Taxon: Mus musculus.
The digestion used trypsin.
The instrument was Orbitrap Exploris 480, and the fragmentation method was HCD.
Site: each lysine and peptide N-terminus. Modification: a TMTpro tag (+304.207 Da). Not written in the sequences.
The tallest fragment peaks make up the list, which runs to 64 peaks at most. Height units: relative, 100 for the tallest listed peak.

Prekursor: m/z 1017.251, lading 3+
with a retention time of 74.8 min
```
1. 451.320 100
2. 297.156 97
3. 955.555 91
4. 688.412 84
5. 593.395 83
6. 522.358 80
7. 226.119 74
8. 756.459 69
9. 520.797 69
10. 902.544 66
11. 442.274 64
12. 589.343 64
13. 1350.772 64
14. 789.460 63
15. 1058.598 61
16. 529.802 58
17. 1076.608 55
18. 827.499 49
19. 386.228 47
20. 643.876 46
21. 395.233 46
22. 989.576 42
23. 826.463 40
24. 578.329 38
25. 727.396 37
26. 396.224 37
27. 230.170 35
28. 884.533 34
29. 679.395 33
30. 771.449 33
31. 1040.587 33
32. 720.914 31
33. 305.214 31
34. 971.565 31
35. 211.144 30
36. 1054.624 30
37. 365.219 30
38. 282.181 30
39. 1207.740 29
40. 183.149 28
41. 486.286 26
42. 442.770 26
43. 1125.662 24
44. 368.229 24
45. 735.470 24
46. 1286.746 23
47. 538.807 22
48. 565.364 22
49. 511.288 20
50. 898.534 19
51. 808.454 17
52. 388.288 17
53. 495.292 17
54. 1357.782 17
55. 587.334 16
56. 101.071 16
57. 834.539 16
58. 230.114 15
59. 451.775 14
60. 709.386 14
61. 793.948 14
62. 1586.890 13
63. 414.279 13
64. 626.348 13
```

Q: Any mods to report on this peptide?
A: None.

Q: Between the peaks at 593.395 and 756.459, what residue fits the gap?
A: Subtraction gives 163.064, which matches the residue mass of tyrosine (Y) (163.063).

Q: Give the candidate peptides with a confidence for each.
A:
  HFVTISSPLATQIPQAVGAAYAAK [0.99]

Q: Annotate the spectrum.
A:
y1: 451.320
int PQA: 297.156
y7: 955.555
b3: 688.412
y3: 593.395
y2: 522.358
int PQ: 226.119
y4: 756.459
b5: 902.544
b1: 442.274
b2: 589.343
y11: 1350.772
b4: 789.460
b7-H2O: 1058.598
b7-H2O^2+: 529.802
b7: 1076.608
y5: 827.499
b4-H2O^2+: 386.228
b9^2+: 643.876
b4^2+: 395.233
b6: 989.576
b8-H2O^2+: 578.329
int PQAV: 396.224
b5-H2O: 884.533
b10^2+: 679.395
b4-H2O: 771.449
b11-H2O^2+: 720.914
tag ion: 305.214
b6-H2O: 971.565
int PL: 211.144
y8: 1054.624
int PLA: 282.181
int PL-CO: 183.149
b6-H2O^2+: 486.286
b5-H2O^2+: 442.770
y9: 1125.662
b9: 1286.746
b7^2+: 538.807
int PLATQ: 511.288
y6: 898.534
b6^2+: 495.292
b10: 1357.782
b8^2+: 587.334
Imm-Q: 101.071
int TQ: 230.114
b5^2+: 451.775
b12^2+: 793.948
b12: 1586.890
a1: 414.279

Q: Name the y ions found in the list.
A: y1, y2, y3, y4, y5, y6, y7, y8, y9 and y11.

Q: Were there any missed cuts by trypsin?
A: Zero missed sites.